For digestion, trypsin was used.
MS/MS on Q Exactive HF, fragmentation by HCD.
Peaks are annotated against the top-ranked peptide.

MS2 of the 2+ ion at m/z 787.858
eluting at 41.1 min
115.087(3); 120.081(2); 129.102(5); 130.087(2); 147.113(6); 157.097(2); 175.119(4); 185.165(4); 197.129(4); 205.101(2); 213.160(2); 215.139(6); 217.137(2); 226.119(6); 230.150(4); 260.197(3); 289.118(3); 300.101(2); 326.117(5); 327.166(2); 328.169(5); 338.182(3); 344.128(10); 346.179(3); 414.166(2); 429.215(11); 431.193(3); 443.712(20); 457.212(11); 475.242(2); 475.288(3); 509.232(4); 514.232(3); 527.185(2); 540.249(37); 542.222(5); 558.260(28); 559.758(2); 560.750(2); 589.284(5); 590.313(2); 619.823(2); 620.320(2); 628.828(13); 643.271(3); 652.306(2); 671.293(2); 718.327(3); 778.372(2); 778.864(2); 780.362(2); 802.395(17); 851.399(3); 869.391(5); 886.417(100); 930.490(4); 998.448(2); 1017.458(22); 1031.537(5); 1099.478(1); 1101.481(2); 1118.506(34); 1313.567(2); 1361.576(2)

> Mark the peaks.
175.119 y1+, 197.129 internal IT-H2O, 215.139 internal IT, 326.117 b3-H2O+, 328.169 internal TMI-H2O, 338.182 y2+, 344.128 b3+, 346.179 internal TMI, 429.215 a4+, 443.712 y7++, 457.212 b4+, 475.242 y3+, 509.232 y8++, 540.249 b5-H2O+, 558.260 b5+, 559.758 y9++, 589.284 y4+, 671.293 b6-H2O+, 718.327 y5+, 869.391 y7-NH3+, 886.417 y7+, 1017.458 y8+, 1101.481 y9-NH3+, 1118.506 y9+

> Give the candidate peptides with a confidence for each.
[-17.0265]-QTMITMPAENHYR
Match probability: 99%